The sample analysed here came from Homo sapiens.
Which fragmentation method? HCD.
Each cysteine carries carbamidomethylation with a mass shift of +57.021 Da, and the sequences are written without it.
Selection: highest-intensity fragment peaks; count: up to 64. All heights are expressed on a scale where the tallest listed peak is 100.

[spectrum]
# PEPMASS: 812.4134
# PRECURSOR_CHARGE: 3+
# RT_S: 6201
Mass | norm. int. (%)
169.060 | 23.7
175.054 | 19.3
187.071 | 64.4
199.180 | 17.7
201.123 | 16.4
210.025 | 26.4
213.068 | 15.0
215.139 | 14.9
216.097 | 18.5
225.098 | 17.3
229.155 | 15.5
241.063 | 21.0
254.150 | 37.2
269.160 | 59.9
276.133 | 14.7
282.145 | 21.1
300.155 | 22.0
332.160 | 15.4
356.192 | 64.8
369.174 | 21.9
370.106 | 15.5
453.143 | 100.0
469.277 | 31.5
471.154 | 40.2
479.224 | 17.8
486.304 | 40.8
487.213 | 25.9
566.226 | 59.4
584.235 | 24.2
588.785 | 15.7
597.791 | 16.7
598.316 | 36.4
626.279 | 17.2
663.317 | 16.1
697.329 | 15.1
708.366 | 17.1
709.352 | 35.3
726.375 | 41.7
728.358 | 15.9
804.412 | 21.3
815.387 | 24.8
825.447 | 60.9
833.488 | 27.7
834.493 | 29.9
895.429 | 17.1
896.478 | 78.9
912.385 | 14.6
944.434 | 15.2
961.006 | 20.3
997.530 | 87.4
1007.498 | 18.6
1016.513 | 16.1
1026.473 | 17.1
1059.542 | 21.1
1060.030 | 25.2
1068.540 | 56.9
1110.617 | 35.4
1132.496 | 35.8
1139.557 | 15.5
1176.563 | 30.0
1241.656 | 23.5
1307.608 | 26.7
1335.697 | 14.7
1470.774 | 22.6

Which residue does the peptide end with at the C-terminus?
Leucine or isoleucine, symbol L/I.

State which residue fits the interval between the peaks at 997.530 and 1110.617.
A residue mass of 113.084, that of leucine or isoleucine (L/I), matches the observed gap of 113.087.

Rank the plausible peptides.
EGISQEALHTQMLTAVQEISHL (confidence 0.99)

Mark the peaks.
{"b2-18": 169.060, "b2": 187.071, "int IS": 201.123, "int LT": 215.139, "int SQ": 216.097, "int SH": 225.098, "y2": 269.160, "b3-18": 282.145, "b3": 300.155, "y3": 356.192, "b4-18": 369.174, "y4": 469.277, "b11-18^2": 588.785, "b11^2": 597.791, "y5": 598.316, "b6-18": 626.279, "b12^2": 663.317, "y6-18": 708.366, "y6-17": 709.352, "y6": 726.375, "y14^2": 804.412, "y7": 825.447, "y8": 896.478, "y17^2": 961.006, "y9": 997.530, "y18-17^2": 1016.513, "y19-18^2": 1059.542, "y19-17^2": 1060.030, "y19^2": 1068.540, "y10": 1110.617, "b11-18": 1176.563, "y11": 1241.656, "b12-18": 1307.608, "y13": 1470.774}